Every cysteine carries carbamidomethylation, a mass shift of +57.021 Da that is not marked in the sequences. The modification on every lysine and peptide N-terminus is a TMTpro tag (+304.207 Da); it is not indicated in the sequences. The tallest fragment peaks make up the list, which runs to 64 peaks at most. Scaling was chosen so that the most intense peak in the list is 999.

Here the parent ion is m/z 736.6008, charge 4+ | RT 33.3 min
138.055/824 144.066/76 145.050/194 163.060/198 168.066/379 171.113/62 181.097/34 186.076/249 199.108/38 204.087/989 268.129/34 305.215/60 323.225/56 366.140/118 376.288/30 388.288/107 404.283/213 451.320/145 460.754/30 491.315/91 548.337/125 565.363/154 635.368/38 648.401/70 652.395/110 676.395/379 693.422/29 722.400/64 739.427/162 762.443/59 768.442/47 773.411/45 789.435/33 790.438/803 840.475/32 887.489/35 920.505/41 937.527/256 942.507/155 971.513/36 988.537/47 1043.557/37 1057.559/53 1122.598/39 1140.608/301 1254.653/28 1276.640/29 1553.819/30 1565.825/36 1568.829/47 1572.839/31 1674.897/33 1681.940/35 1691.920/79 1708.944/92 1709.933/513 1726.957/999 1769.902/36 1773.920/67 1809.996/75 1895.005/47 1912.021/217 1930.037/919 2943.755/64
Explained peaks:
  451.320 y1 +K
  565.363 y2 +N
  652.395 y3 +S
  739.427 y4 +S
  840.475 y5 +T
  937.527 y6 +P
  404.283 b1 +V
  491.315 b2 +S
  548.337 b3 +G
  676.395 b4 +Q
  790.438 b5 +N
  887.489 b6 +P
  988.537 b7 +T
  1276.640 b10 +SSN
  635.368 y3-NH3
  722.400 y4-NH3
  920.505 y6-NH3
  460.754 y6-NH3 2+
  773.411 b5-NH3
  971.513 b7-NH3
  1057.559 b8-H2O
  376.288 a1
  648.401 a4
  762.443 a5
  138.055 oxonium HexNAc fragment
  144.066 oxonium HexNAc fragment
  168.066 oxonium HexNAc-2H2O
  186.076 oxonium HexNAc-H2O
  204.087 oxonium HexNAc
  366.140 oxonium HexHexNAc
  1726.957 Y0
  1930.037 Y1
  171.113 PT-CO internal
  181.097 PT-H2O internal
  199.108 PT internal
  305.215 intact tag
Interpretation: VSGQNPTSSN[+1216.4229]K
Probability correct: 90%
Modifications: an N-glycan of composition HexNAc2Hex5 on N10
Chemical formula: C106[13C]14H201N19[15N]4O60
Calculated mass: 2942.3735 Da
Error: +0.2 ppm
Bond coverage: 10 of 10
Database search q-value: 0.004
Order not fixed by the main ion series: none

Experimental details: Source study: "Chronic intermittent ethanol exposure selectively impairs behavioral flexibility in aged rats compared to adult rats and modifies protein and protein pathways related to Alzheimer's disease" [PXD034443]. The biological source of the sample is Rattus norvegicus. Recorded for this sample: material: hippocampus; time: young adult (8 weeks old at start); tmt mix: ethanol gavage and water gavage rats; fraction: 2. The proteins had been digested by trypsin. The mass spectrometer used for acquisition was Q Exactive HF.